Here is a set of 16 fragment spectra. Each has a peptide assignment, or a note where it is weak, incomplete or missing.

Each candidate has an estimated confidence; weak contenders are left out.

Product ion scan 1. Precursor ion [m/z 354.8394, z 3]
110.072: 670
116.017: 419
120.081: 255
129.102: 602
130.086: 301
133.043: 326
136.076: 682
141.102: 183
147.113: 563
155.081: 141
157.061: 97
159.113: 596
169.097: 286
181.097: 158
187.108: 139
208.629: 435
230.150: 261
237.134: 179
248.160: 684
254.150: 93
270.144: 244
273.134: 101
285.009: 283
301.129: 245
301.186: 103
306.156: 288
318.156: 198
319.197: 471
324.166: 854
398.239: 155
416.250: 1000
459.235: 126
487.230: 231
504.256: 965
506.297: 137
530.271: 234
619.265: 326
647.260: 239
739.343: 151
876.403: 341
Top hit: SVHYC(cam)PATK
Posterior probability: 99%
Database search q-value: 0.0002
Protein: DNA replication licensing factor MCM3 (MCM3, P25205)
Measured neutral mass: 1061.496 Da
Ion assignments:
110.072 H immonium
129.102 y1-H2O
130.086 y1-NH3
133.043 C(cam) immonium
136.076 Y immonium
147.113 y1
159.113 a2
169.097 b2-H2O
187.108 b2
208.629 y4++
230.150 y2-H2O
237.134 int VH
248.160 y2
270.144 int PAT
273.134 int HY-CO
301.129 int HY
301.186 y3-H2O
306.156 b3-H2O
319.197 y3
324.166 b3
398.239 y4-H2O
416.250 y4
459.235 a4
487.230 b4
619.265 a5
647.260 b5
739.343 y6
876.403 y7

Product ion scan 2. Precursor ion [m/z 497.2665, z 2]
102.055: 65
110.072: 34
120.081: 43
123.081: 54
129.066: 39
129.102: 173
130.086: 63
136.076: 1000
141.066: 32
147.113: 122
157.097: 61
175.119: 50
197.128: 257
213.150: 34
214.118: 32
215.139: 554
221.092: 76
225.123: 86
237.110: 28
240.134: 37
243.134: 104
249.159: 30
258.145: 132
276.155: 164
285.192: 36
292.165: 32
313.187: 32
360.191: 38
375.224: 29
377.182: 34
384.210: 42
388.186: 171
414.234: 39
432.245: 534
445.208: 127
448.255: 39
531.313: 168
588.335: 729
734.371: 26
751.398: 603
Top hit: ELYGVGVEK
Posterior probability: 99%
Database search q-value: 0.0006
Protein: Replication factor C subunit 3 (RFC3, P40938)
Measured neutral mass: 992.518 Da
Ion assignments:
102.055 a1
129.102 y1-H2O
130.086 y1-NH3
136.076 Y immonium
147.113 y1
157.097 int GV
214.118 int GVG
215.139 a2
221.092 int YG
225.123 b2-H2O
243.134 b2
258.145 y2-H2O
276.155 y2
313.187 int GVGV
375.224 y3
377.182 int YGVG
388.186 b3-H2O
414.234 y4-H2O
432.245 y4
445.208 b4-H2O
531.313 y5
588.335 y6
734.371 y7-NH3
751.398 y7

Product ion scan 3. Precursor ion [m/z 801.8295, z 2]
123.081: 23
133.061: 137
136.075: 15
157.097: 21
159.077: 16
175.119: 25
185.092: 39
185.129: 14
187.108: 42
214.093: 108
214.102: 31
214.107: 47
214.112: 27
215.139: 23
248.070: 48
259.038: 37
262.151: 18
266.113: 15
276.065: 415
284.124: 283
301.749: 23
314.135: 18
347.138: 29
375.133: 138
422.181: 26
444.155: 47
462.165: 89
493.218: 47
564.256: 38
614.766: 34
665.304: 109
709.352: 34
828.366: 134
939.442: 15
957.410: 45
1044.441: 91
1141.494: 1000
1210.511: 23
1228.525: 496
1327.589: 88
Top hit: DC(cam)VSPSEYTAAC(cam)SR
Posterior probability: 99%
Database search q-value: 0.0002
Protein: Vacuolar protein sorting-associated protein 28 homolog (VPS28, Q9UK41)
Measured neutral mass: 1601.644 Da
Ion assignments:
136.075 Y immonium
157.097 int SP-CO
175.119 y1
185.092 int SP
187.108 int VS
248.070 a2
262.151 y2
276.065 b2
314.135 int PSE
347.138 a3
375.133 b3
422.181 y3
444.155 b4-H2O
462.165 b4
493.218 y4
564.256 y5
614.766 y11++
665.304 y6
828.366 y7
957.410 y8
1044.441 y9
1141.494 y10
1210.511 y11-H2O
1228.525 y11
1327.589 y12

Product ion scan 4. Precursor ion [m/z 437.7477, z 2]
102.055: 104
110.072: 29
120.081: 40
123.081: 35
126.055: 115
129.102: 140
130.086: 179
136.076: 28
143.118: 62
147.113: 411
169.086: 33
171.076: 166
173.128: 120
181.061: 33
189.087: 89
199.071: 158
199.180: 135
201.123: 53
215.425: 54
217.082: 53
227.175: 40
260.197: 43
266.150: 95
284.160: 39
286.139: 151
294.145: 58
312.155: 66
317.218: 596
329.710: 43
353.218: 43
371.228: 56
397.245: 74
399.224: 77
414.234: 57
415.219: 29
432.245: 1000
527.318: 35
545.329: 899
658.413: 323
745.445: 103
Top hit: ESLIDGIK
Posterior probability: 75%
Next best: ESILDGLK - 25%
These differ only by I and L, which have the same mass.
Measured neutral mass: 873.481 Da
Ion assignments (first sequence):
102.055 a1
129.102 y1-H2O
130.086 y1-NH3
147.113 y1
173.128 int SL-CO
189.087 a2
199.071 b2-H2O
199.180 int LI-CO
201.123 int SL
217.082 b2
227.175 int LI
260.197 y2
286.139 int IDG
312.155 b3-H2O
317.218 y3
329.710 y6++
399.224 int LIDG
414.234 y4-H2O
415.219 y4-NH3
432.245 y4
527.318 y5-H2O
545.329 y5
658.413 y6
745.445 y7

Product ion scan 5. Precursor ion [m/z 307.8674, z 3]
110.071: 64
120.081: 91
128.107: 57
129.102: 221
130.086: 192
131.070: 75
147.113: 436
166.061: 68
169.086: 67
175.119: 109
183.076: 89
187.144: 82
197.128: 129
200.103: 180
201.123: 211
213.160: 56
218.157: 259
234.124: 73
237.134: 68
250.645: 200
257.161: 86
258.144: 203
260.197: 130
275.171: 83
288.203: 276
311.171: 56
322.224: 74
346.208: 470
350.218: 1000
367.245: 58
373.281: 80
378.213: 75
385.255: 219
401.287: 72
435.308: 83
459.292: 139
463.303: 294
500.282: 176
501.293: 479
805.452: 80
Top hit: IHVILAQK
Posterior probability: 99%
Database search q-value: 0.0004
Protein: Mini-chromosome maintenance complex-binding protein (MCMBP, Q9BTE3)
Measured neutral mass: 920.580 Da
Ion assignments:
110.071 H immonium
129.102 y1-H2O
130.086 y1-NH3
147.113 y1
200.103 int AQ
213.160 int VI
237.134 int HV
257.161 y2-H2O
258.144 y2-NH3
275.171 y2
322.224 a3
346.208 y3
350.218 b3
435.308 a4
459.292 y4
463.303 b4

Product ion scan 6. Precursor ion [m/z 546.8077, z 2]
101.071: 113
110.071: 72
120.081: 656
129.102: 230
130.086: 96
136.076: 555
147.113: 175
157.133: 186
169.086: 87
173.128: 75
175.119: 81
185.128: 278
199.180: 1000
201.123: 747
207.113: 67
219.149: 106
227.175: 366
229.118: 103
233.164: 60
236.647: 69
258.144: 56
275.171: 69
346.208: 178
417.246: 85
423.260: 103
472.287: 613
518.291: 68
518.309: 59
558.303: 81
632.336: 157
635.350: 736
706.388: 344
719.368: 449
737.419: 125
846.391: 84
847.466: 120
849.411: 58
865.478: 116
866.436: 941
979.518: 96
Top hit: LLFSNTAAQK
Posterior probability: 99%
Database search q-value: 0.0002
Protein: Paired amphipathic helix protein Sin3a (SIN3A, Q96ST3)
Measured neutral mass: 1091.601 Da
Ion assignments:
101.071 Q immonium
120.081 F immonium
129.102 y1-H2O
130.086 y1-NH3
147.113 y1
199.180 a2
227.175 b2
258.144 y2-NH3
275.171 y2
346.208 y3
417.246 y4
518.291 y5
632.336 y6
719.368 y7
849.411 y8-NH3
866.436 y8
979.518 y9

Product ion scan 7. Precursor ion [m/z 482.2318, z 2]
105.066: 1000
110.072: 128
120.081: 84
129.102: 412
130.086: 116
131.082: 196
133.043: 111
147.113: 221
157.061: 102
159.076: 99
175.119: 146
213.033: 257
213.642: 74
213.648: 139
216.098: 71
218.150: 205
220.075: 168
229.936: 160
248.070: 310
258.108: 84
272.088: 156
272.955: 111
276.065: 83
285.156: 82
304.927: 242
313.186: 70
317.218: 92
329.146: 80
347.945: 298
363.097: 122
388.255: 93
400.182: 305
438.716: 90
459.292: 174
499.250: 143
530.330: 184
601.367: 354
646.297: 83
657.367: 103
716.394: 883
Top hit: SC(cam)DAAAAVAK
Posterior probability: 99%
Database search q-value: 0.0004
Protein: CDK2-associated and cullin domain-containing protein 1 (CACUL1, Q86Y37)
Measured neutral mass: 962.449 Da
Ion assignments:
129.102 y1-H2O
130.086 y1-NH3
133.043 C(cam) immonium
147.113 y1
218.150 y2
220.075 a2
248.070 b2
258.108 int DAA
285.156 int AAAA
313.186 int AAAV
317.218 y3
329.146 int DAAA
363.097 b3
388.255 y4
438.716 y9++
459.292 y5
530.330 y6
601.367 y7
716.394 y8

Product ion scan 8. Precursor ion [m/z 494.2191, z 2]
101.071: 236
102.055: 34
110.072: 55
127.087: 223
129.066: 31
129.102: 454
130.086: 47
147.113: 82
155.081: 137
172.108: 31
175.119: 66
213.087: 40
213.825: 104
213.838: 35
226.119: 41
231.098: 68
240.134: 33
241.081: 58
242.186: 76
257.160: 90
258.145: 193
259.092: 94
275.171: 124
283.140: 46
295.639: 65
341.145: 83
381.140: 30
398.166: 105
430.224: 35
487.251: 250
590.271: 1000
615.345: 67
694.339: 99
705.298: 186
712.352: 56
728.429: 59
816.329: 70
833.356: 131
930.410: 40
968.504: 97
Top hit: GPQDPSAC(cam)R
Posterior probability: 99%
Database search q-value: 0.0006
Protein: Pseudouridylate synthase 1 homolog (PUS1, Q9Y606)
Measured neutral mass: 986.424 Da
Ion assignments:
101.071 Q immonium
127.087 a2
155.081 b2
175.119 y1
213.087 int DP
226.119 int PQ
283.140 b3
295.639 y5++
341.145 int PQD
381.140 b4-NH3
398.166 b4
590.271 y5
705.298 y6
816.329 y7-NH3
833.356 y7
930.410 y8

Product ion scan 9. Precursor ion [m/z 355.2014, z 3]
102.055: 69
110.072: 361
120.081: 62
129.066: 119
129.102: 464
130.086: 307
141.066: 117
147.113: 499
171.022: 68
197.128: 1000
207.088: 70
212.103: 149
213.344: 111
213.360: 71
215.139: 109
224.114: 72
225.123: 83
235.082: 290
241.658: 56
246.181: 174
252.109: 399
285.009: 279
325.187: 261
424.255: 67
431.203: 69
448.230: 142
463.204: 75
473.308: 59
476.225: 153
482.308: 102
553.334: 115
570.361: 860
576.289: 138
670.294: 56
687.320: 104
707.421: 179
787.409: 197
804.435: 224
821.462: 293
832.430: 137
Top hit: ELNHPNIVK
Posterior probability: 99%
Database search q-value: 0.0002
Protein: Cyclin-dependent kinase 2 (CDK2, P24941)
Measured neutral mass: 1062.582 Da
Ion assignments:
102.055 a1
110.072 H immonium
129.102 y1-H2O
130.086 y1-NH3
147.113 y1
212.103 int PN
215.139 a2
224.114 int NH-CO
225.123 b2-H2O
246.181 y2
252.109 int NH
325.187 int PNI
424.255 int PNIV
463.204 int NHPN
473.308 y4
476.225 b4-H2O
553.334 y5-NH3
570.361 y5
687.320 b6-H2O
707.421 y6
804.435 y7-NH3
821.462 y7

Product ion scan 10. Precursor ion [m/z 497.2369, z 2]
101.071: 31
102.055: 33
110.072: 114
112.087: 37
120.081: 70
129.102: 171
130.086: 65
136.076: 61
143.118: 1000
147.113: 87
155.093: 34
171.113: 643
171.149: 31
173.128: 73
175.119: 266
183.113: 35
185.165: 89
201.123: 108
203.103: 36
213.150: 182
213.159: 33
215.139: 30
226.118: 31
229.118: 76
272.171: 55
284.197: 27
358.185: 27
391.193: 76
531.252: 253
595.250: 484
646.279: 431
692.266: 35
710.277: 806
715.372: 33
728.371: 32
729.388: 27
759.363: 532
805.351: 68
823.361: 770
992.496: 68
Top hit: AVIDGM(ox)TDR
Posterior probability: 99%
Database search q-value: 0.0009
Protein: Tetratricopeptide repeat protein 27 (TTC27, Q6P3X3)
Measured neutral mass: 992.459 Da
Ion assignments:
112.087 R-NH3 immonium
143.118 a2
171.113 b2
175.119 y1
185.165 int VI-CO
201.123 int ID-CO
213.159 int VI
229.118 int ID
284.197 b3
391.193 y3
531.252 y5-CH4SO
595.250 y5
646.279 y6-CH4SO
692.266 y6-H2O
710.277 y6
759.363 y7-CH4SO
805.351 y7-H2O
823.361 y7

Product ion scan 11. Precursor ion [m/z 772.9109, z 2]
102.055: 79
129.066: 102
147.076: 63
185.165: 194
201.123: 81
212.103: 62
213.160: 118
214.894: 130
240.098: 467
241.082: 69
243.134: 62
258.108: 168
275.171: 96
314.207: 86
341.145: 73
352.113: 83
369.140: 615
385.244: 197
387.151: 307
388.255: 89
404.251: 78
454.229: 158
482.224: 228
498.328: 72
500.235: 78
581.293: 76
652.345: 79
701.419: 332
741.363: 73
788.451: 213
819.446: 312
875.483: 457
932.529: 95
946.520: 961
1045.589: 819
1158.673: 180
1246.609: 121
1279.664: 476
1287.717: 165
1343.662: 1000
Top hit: EQEIVASSPSLSGLK
Posterior probability: 99%
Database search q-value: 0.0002
Protein: DNA primase large subunit (PRIM2, P49643)
Measured neutral mass: 1543.807 Da
Ion assignments:
102.055 a1
185.165 int IV-CO
201.123 int SL
213.160 int IV
240.098 b2-H2O
241.082 b2-NH3
243.134 int EI
258.108 b2
369.140 b3-H2O
387.151 b3
404.251 y4
482.224 b4-H2O
500.235 b4
581.293 b5-H2O
701.419 y7
788.451 y8
875.483 y9
946.520 y10
1045.589 y11
1158.673 y12
1287.717 y13

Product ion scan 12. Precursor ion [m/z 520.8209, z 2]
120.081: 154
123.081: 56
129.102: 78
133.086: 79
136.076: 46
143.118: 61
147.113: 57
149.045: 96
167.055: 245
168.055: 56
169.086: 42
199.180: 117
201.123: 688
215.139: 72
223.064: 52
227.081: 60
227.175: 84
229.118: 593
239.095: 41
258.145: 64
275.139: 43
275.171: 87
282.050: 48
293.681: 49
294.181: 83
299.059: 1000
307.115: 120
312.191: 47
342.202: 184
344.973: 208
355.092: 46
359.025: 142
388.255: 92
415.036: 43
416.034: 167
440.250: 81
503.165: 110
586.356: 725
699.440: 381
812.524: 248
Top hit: DLILPTIQK
Posterior probability: 99%
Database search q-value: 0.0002
Protein: Stalled ribosome sensor GCN1 (GCN1, Q92616)
Measured neutral mass: 1039.627 Da
Ion assignments:
129.102 y1-H2O
147.113 y1
199.180 int LI-CO
201.123 a2
215.139 int TI
227.175 int LI
229.118 b2
258.145 y2-NH3
275.171 y2
293.681 y5++
294.181 int LPT-H2O
312.191 int LPT
342.202 b3
388.255 y3
440.250 int PTIQ
586.356 y5
699.440 y6
812.524 y7

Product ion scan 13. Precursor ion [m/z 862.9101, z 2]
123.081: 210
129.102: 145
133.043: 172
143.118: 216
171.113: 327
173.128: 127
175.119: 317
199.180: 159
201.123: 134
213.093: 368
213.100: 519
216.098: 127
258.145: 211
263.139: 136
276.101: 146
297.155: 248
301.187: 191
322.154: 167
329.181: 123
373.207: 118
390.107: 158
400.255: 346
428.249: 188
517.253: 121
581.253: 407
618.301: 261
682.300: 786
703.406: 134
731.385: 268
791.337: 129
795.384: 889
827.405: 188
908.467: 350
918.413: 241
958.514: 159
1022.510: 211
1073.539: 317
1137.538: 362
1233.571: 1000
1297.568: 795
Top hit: VASGIC(cam)DNLLTC(cam)VM(ox)R
Posterior probability: 99%
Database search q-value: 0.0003
Protein: Phosphopantothenoylcysteine decarboxylase (PPCDC, Q96CD2)
Measured neutral mass: 1723.806 Da
Ion assignments:
133.043 C(cam) immonium
143.118 a2
171.113 b2
175.119 y1
216.098 int ASG
258.145 b3
297.155 b4-H2O
322.154 y2
329.181 int ASGI
390.107 int C(cam)DN
400.255 a5
428.249 b5
517.253 y4-CH4SO
581.253 y4
618.301 y5-CH4SO
682.300 y5
731.385 y6-CH4SO
795.384 y6
908.467 y7
958.514 y8-CH4SO
1022.510 y8
1073.539 y9-CH4SO
1137.538 y9
1233.571 y10-CH4SO
1297.568 y10

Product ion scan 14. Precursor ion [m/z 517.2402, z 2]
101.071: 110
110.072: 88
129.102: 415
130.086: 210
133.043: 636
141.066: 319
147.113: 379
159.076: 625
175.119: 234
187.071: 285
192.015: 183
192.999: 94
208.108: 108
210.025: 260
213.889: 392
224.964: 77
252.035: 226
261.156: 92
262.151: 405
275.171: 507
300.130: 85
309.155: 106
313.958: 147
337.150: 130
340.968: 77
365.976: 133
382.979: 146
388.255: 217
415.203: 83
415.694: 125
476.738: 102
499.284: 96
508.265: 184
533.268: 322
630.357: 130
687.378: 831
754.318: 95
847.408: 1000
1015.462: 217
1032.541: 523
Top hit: QPGAM(ox)GVDSR
Posterior probability: 90%
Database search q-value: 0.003
Protein: MICAL-like protein 2 (MICALL2, Q8IY33)
Measured neutral mass: 1032.466 Da
Ion assignments:
101.071 a1
175.119 y1
208.108 b2-H2O
262.151 y2
337.150 b4-NH3
533.268 y5
754.318 b8-H2O

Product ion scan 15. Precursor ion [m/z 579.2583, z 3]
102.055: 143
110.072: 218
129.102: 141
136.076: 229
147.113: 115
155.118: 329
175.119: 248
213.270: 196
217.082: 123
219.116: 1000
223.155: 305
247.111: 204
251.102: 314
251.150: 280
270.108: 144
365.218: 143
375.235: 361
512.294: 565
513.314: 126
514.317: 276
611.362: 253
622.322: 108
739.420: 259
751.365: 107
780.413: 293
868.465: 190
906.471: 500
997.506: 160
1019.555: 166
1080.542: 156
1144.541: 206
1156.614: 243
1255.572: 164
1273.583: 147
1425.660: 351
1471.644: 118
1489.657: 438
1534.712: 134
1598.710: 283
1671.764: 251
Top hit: M(ox)VSEEM(ox)EEQVHSIR
Posterior probability: 99%
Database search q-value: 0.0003
Protein: Kinesin-like protein KIF2C (KIF2C, Q99661)
Measured neutral mass: 1734.753 Da
Ion assignments:
102.055 E immonium
110.072 H immonium
175.119 y1
217.082 int SE
219.116 a2
247.111 b2
375.235 y3
512.294 y4
611.362 y5
739.420 y6
868.465 y7
997.506 y8
1080.542 y9-CH4SO
1144.541 y9
1255.572 y10-H2O
1273.583 y10
1425.660 y12-CH4SO
1471.644 y12-H2O
1489.657 y12

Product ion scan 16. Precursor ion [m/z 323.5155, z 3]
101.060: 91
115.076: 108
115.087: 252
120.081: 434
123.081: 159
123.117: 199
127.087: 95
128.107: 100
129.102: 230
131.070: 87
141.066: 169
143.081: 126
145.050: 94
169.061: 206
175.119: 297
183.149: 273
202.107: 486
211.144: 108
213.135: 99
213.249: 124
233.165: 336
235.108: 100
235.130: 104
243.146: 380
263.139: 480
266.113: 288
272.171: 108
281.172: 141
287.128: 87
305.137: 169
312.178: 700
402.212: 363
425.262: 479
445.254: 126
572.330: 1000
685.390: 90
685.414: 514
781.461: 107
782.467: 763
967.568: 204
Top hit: EGPLFIHR
Posterior probability: 99%
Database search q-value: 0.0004
Measured neutral mass: 967.525 Da
Ion assignments:
120.081 F immonium
169.061 b2-H2O
175.119 y1
183.149 int PL-CO
211.144 int PL
213.135 y3++
266.113 b3-H2O
312.178 y2
425.262 y3
572.330 y4
685.414 y5
782.467 y6

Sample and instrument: The biological material was derived from Homo sapiens. The enzyme used for digestion was trypsin. Spectra were acquired on Q Exactive HF. Multiply charged fragments may be listed at their singly charged m/z, since the data were charge-deconvoluted.